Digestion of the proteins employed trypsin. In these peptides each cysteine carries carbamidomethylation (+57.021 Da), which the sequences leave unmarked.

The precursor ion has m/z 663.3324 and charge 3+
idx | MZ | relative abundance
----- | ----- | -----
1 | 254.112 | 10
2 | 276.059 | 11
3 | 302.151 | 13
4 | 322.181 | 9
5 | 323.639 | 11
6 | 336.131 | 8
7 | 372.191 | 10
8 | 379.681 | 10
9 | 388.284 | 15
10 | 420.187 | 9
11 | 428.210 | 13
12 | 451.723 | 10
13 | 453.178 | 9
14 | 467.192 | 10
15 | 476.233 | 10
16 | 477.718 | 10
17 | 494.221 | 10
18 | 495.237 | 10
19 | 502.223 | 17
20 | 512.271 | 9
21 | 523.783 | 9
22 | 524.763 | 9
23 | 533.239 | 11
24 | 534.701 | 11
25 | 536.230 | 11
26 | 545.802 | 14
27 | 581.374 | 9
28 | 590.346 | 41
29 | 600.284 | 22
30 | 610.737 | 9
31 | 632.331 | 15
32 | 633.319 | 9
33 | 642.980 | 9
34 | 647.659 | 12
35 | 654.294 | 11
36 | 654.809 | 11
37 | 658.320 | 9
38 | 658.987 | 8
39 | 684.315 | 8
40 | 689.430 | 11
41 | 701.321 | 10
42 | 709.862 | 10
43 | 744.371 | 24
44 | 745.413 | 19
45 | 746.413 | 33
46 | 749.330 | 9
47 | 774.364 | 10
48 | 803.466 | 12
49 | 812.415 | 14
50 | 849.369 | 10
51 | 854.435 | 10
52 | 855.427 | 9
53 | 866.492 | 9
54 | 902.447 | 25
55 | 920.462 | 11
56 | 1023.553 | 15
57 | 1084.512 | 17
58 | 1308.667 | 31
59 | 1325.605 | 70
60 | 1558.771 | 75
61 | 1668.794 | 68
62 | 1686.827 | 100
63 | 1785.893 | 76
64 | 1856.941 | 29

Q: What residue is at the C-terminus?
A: The residue is lysine (K).

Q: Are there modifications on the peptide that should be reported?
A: None to report.

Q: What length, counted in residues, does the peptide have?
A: Number of residues: 18.

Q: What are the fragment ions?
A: b(3) = 302.151, y(3) = 388.284, y(9)++ = 512.271, y(5) = 590.346, b(7)-NH3 = 684.315, y(6) = 689.430, b(7) = 701.321, y(13)++ = 744.371, y(7) = 803.466, y(17)-NH3++ = 920.462, y(9) = 1023.553, y(14) = 1558.771, y(15)-H2O = 1668.794, y(15) = 1686.827, y(16) = 1785.893, y(17) = 1856.941

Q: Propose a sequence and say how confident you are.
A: MAVQAAETYGYNVSDKLK - 0.99